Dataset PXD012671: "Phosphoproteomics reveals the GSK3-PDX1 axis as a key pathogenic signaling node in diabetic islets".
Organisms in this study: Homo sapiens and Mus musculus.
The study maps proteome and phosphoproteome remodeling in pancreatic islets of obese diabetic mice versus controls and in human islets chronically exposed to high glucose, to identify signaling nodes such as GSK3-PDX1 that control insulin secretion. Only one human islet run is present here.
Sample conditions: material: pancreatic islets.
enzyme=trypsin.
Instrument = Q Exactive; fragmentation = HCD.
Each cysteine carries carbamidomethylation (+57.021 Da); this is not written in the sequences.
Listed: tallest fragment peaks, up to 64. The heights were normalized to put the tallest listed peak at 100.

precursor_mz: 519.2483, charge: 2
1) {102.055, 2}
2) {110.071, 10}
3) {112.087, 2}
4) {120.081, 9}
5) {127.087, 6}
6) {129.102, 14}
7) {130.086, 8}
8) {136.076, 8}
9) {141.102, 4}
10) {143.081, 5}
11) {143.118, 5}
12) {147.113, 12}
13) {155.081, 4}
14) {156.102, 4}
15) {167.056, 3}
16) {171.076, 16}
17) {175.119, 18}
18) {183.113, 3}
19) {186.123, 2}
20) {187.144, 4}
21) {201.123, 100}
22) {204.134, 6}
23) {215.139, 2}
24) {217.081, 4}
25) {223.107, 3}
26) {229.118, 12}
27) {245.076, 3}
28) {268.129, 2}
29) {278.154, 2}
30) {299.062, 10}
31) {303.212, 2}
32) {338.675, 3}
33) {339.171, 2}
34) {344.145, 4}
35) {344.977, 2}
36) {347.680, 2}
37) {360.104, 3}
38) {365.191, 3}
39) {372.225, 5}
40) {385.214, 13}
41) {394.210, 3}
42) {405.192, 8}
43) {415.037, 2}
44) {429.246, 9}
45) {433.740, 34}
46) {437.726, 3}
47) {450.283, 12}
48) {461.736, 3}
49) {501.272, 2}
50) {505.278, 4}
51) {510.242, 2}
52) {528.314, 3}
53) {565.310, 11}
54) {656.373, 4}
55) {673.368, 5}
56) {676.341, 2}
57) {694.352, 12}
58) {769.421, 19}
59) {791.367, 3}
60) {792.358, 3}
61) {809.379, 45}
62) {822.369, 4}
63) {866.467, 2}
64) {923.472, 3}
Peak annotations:
  175.119 y1+
  303.212 y2+
  450.283 y3+
  565.310 y4+
  694.352 y5+
  347.680 y5++
  809.379 y6+
  405.192 y6++
  461.736 y7++
  229.118 b2+
  344.145 b3+
  676.341 y5-H2O+
  338.675 y5-H2O++
  791.367 y6-H2O+
  792.358 y6-NH3+
  201.123 a2+
  510.242 prec-H2O++
  217.081 int. DE-CO
  245.076 int. DE
  360.104 int. DED
  102.055 Imm-E
  112.087 Imm-R-NH3
  120.081 Imm-F
Match: DIDEDFKR
How sure: very high, 99%
Chemical formula: C44H68N12O17; Precursor mass error: -0.5 ppm; Share of listed intensity explained: 51%; Bonds covered: 7 of 7; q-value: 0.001; Observed mass: 1036.482 Da